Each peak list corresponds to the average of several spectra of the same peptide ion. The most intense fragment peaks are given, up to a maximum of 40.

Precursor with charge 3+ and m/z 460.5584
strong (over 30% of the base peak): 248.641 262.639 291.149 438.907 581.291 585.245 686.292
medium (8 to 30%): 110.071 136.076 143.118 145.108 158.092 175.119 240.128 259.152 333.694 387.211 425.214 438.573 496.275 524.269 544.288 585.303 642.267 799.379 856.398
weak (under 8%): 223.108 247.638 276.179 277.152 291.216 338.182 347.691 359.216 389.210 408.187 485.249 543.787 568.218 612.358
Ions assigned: 175.119 y1, 338.182 y2, 425.214 y3, 585.245 y4, 686.292 y5, 799.379 y6, 856.398 y7, 259.152 b1, 387.211 b2, 524.269 b3, 262.639 b3^2, 581.291 b4, 291.149 b4^2, 347.691 b5^2, 158.092 y1-NH3, 408.187 y3-NH3, 568.218 y4-NH3, 389.210 b6-H2O^2, 359.216 a2, 496.275 a3, 110.071 immonium H, 136.076 immonium Y, 145.108 cleaved tag
Candidates:
- [+144.1021]-NQHGITC[+57.0215]SYR 99%
Modifications: an iTRAQ 4-plex tag on the N-terminus and carbamidomethylation on C7 | Elemental formula: C54[13C]3H90N19[15N]O18S | Explained intensity: 67% | Bond coverage: 9 of 9

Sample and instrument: The sample was obtained from Plasmodium falciparum. Fragmentation | HCD.